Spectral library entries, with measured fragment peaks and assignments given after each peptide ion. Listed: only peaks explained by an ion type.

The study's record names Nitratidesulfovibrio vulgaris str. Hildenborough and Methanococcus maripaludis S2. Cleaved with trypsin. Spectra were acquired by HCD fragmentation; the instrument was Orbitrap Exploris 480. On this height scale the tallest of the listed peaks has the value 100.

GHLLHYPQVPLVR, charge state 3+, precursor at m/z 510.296
484.33[100] y4
808.51[62] y7
136.08[58] immonium Y
473.75[45] b8++
558.32[34] b5
583.40[33] y5
721.38[31] b6
175.12[31] y1
110.07[26] immonium H
195.09[26] b2
711.46[21] y6
404.76[20] y7++
308.17[16] b3
421.25[14] b4
101.07[13] immonium Q
530.32[13] a5
693.38[13] a6
242.67[13] y4++
364.23[11] int. HLL
971.56[11] y8
409.72[10] b7++
325.19[7] int. PQV
467.29[7] y4-NH3
946.49[7] b8
Certainty: very strong

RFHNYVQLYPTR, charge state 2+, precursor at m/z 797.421
788.91[100] parent-NH3++
1221.62[21] b9
356.19[18] y3-NH3
473.24[15] b7++
175.12[14] y1
788.42[13] parent-H2O++
1437.73[11] y11
529.78[8] b8++
1290.66[8] y10
1058.56[8] b8
1153.60[7] y9
373.22[7] y3
157.11[6] y1-H2O
1419.72[6] b11
1193.63[5] a9
945.47[5] b7
645.83[5] y10++
1039.56[4] y8
519.26[4] y4-NH3
136.08[4] immonium Y
719.37[3] y11++
536.28[3] y4
1204.59[3] b9-NH3
817.41[3] b6
777.43[3] y6
1030.57[3] a8
112.09[3] immonium R-NH3
110.07[2] immonium H
718.34[2] b5
199.11[2] int. PT
611.31[2] b9++
441.24[2] b3
304.18[2] b2
287.15[2] b2-NH3
649.37[2] y5
555.28[2] b4
1401.72[2] b11-H2O
464.73[2] b7-NH3++
1041.53[2] b8-NH3
928.45[1] b7-NH3
1136.57[1] y9-NH3
181.10[1] int. PT-H2O
1318.67[1] b10
171.11[1] int. PT-CO
538.25[1] b4-NH3
158.09[1] y1-NH3
521.27[1] b8-NH3++
Certainty: very strong

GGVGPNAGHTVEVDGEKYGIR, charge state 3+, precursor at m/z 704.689
633.65[100] y18+++
949.97[73] y18++
921.46[59] y17++
780.40[35] y14++
411.73[30] y7++
699.02[29] parent-NH3+++
822.45[26] y7
937.48[26] y8
129.10[24] int. GV-CO
815.91[22] y15++
508.29[22] y4
1165.59[18] y10
872.94[16] y16++
751.89[16] y13++
941.47[15] y18-H2O++ 13C
698.69[15] parent-H2O+++
666.68[15] y19+++
1036.55[14] y9
271.14[14] b4
636.39[13] y5
214.12[13] b3
1264.65[11] y11
1365.71[11] y12
940.97[11] y18-H2O++
683.36[11] y12++
518.78[10] y9++
243.15[10] a4
912.46[10] y17-H2O++
175.12[9] y1
345.22[9] y3
469.24[8] y8++
864.42[8] y16-NH3++
583.30[7] y10++
771.39[7] y14-H2O++
1076.52[7] b12
318.70[6] y5++
465.21[6] b6-NH3
742.88[6] y13-H2O++
807.40[5] y15-NH3++
212.10[5] int. PN
1290.60[5] b14
127.09[5] int. GP-CO
685.68[5] y20+++
269.12[5] int. GPN
806.91[4] y15-H2O++
536.25[4] b7-NH3
765.43[4] y6
553.28[4] b7
632.83[4] y11++
195.09[4] int. GH
186.12[4] a3
535.26[4] b7-H2O
477.22[4] int. PNAGH
110.07[3] immonium H
157.10[3] int. GV
196.11[3] b3-H2O
999.51[3] y19++
155.08[3] int. GP
283.14[3] int. PNA
574.29[3] y10-H2O++
Certainty: very strong

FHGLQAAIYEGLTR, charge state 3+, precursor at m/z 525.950
738.38[100] y6
446.27[78] y4
725.37[70] b7
575.32[67] y5
136.08[55] immonium Y
654.34[40] b6
838.46[29] b8
851.46[28] y7
583.30[12] b5
265.12[10] int. YE-CO
293.11[10] int. YE
697.38[8] a7
363.19[8] b7++
285.13[8] b2
175.12[8] y1
557.30[7] y5-H2O
276.17[7] y2
427.24[6] a4
327.67[6] b6++
120.08[5] immonium F
708.35[5] b7-NH3
389.25[5] y3
369.69[5] y6++
455.24[5] b4
342.16[5] b3
626.34[5] a6
354.68[5] b7-NH3++
637.32[4] b6-NH3
810.47[4] a8
259.14[4] y2-NH3
102.06[4] immonium E
707.36[3] b7-H2O
922.50[3] y8
721.36[3] y6-NH3
319.16[3] b6-NH3++
101.07[3] immonium Q
350.14[3] int. YEG
429.25[2] y4-NH3
1001.52[2] b9
419.74[2] b8++
299.17[2] int. GLQ
292.15[2] b5++
143.12[2] int. GL-CO
821.43[2] b8-NH3
110.07[2] immonium H
272.16[2] int. GLT
720.37[2] y6-H2O
171.11[2] int. GL
360.69[2] y6-H2O++
158.09[1] y1-NH3
354.19[1] b7-H2O++
Certainty: very strong